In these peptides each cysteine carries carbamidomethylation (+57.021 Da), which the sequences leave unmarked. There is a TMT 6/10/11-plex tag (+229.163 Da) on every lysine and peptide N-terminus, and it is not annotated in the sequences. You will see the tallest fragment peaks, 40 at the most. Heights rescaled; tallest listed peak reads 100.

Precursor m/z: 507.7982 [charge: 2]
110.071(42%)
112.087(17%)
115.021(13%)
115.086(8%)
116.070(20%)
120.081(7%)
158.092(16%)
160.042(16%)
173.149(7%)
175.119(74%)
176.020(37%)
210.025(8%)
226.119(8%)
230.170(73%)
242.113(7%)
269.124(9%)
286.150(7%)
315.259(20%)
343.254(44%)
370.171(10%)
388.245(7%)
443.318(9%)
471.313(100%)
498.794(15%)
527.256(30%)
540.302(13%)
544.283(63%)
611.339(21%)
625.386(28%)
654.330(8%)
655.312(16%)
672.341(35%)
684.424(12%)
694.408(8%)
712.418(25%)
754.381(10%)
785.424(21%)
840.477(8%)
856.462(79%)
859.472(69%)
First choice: LQPGSQR [0.75]
Neutral mass: 1013.582 Da
Annotated peaks: 175.119 y1, 544.283 y5, 672.341 y6, 343.254 b1, 471.313 b2, 625.386 b4, 712.418 b5, 840.477 b6, 158.092 y1-NH3, 286.150 y2-NH3, 527.256 y5-NH3, 654.330 y6-H2O, 655.312 y6-NH3, 694.408 b5-H2O, 315.259 a1, 443.318 a2, 684.424 a5, 498.794 parent-H2O^2+, 226.119 QP internal, 242.113 PGS internal, 370.171 QPGS internal, 112.087 imm R-NH3, 230.170 tag ion

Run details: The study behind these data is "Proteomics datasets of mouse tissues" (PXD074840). The sample originates from Mus musculus. Conditions of this sample: strain: C57BL/6N; sex: male and female mixed in TMT set. Proteolytic enzyme: trypsin. MS instrument: Orbitrap Exploris 240 | fragmentation: HCD.